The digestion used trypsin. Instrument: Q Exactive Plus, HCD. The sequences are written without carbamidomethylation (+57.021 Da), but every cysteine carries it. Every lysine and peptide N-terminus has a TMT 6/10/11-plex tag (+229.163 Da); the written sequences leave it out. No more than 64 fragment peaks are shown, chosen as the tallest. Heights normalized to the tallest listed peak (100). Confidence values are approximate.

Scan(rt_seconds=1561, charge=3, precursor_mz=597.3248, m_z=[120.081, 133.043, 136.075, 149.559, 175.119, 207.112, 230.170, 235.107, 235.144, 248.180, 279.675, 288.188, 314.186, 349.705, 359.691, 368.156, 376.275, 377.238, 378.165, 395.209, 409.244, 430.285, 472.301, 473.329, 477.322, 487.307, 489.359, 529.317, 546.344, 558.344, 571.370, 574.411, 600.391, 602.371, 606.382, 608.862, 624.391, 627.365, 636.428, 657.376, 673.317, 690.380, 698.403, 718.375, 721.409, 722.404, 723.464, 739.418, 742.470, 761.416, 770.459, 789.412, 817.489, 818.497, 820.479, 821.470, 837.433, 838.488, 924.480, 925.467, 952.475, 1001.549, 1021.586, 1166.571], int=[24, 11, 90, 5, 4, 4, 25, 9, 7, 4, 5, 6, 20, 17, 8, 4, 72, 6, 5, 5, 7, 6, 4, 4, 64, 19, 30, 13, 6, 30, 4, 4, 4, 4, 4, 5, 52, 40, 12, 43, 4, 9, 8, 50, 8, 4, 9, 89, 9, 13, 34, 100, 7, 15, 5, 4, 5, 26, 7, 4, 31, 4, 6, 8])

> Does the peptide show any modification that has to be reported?
No.

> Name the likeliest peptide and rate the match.
SLGACAYVDFTK
Probability: 0.99

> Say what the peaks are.
imm F = 120.081, imm C(cam) = 133.043, imm Y = 136.075, AY-CO internal = 207.112, whole tag = 230.170, AY internal = 235.107, y1 = 376.275, YVD internal = 378.165, b2 = 430.285, y2 = 477.322, b3 = 487.307, b4 = 558.344, y3-H2O = 606.382, y3 = 624.391, a5 = 690.380, b5 = 718.375, y4-H2O = 721.409, y4 = 739.418, a6 = 761.416, b6 = 789.412, y5-H2O = 820.479, y5 = 838.488, a7 = 924.480, b7 = 952.475, y6 = 1001.549, b9 = 1166.571

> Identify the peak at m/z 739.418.
m/z 739.418 = y4; the last 4 residues (DFTK), charge 1+.

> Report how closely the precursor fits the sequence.
m/z (calc) = 597.3235; error = +2.2 ppm.